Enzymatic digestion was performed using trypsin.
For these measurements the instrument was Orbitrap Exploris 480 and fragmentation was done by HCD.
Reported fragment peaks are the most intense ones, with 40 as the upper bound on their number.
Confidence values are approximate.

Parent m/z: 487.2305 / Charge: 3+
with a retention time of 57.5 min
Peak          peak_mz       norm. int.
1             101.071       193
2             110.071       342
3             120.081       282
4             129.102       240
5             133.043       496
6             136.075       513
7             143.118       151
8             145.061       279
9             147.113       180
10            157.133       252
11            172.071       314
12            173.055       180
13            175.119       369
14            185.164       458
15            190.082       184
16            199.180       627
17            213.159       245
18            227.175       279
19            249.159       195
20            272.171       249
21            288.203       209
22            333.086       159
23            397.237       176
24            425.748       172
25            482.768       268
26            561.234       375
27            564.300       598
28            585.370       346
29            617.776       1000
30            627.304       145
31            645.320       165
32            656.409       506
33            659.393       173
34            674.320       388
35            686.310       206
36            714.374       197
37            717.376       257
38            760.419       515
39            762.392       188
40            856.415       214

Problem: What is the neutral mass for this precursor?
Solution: 1458.670 Da, from (m/z − 1.00728) × 3.

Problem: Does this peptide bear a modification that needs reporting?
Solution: Yes - carbamidomethylation on C3.

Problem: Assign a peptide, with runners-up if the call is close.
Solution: DGC(+57.02)YNGHASLLPR
Conf.: 99%
Other possibilities: none

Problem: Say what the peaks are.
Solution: 110.071 [imm. H], 133.043 [imm. C(cam)], 136.075 [imm. Y], 145.061 [a2], 173.055 [b2], 175.119 [y1], 272.171 [y2], 333.086 [b3], 397.237 [y7++], 425.748 [y8++], 482.768 [y9++], 564.300 [y10++], 585.370 [y5], 656.409 [y6]

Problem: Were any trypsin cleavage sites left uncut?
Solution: Count: 0.

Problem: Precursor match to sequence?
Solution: Theoretical m/z 487.2297; mass error +1.6 ppm.